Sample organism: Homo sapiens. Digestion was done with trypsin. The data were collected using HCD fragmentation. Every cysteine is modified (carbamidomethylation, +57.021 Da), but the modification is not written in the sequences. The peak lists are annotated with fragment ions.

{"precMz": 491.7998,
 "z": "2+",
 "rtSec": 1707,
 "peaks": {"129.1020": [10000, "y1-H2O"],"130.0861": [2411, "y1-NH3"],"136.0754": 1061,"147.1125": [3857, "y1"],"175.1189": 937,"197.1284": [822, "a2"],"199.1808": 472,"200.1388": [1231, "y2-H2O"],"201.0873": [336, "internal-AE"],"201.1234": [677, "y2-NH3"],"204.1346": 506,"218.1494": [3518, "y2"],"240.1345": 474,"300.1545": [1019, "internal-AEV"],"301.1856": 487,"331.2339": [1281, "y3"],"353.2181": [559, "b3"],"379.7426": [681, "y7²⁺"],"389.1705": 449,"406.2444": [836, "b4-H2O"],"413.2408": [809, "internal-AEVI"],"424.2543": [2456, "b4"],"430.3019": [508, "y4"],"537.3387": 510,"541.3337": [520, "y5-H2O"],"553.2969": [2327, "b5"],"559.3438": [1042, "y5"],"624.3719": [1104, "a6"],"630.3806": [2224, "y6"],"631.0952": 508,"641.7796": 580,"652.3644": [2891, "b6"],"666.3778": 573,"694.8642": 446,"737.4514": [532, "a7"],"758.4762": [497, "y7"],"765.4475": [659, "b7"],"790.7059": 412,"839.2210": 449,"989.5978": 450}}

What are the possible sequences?
[-17.0265]-QLKAEVIAK (0.99)

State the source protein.
DNA mismatch repair protein Msh2 (MSH2, P43246), residues 910 to 918.

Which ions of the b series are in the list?
b3, b4, b5, b6 and b7.

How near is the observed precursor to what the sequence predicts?
With a calculated m/z of 491.8002, the error comes to -0.8 ppm.

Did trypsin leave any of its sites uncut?
Uncut after K3; total 1.